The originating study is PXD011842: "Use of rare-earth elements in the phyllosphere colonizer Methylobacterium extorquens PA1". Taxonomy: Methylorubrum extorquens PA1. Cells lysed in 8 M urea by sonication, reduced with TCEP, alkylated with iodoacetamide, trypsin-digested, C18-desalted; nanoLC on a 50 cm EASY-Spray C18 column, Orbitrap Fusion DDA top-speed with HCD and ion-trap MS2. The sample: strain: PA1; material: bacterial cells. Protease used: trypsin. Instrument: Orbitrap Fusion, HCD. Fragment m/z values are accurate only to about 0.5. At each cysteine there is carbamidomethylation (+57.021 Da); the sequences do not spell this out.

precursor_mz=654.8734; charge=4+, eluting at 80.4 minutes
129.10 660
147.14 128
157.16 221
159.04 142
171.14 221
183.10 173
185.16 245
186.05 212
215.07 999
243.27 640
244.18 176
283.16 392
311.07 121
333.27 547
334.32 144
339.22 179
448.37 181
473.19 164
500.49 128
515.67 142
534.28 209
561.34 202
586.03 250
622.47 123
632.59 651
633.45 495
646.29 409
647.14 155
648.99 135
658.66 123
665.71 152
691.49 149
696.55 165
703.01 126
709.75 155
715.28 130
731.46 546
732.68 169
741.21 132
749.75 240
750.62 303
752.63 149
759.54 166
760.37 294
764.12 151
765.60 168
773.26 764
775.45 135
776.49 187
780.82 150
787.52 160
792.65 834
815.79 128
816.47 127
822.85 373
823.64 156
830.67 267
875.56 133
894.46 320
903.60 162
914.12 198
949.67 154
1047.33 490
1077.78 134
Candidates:
1. IEPGKPVAAEVKPLEVEVVALDWK - 99%
Modified residues: none
Chemical formula: C122H198N28O35
Backbone bonds with an ion: 11 of 23
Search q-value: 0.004
Neutral mass: 2615.464 Da
Stretches of unproven order: I1-E2, P3-G4, K5-P6, V7-A8, A9-E17
Identified fragments:
y1-H2O	129.10
y1	147.14
W immonium	159.04
a2	215.07
b2	243.27
y2	333.27
y3	448.37
y4	561.34
b6	622.47
y5	632.59
y6	731.46
y20+++	741.21
b8	792.65
y7	830.67
b17++	894.46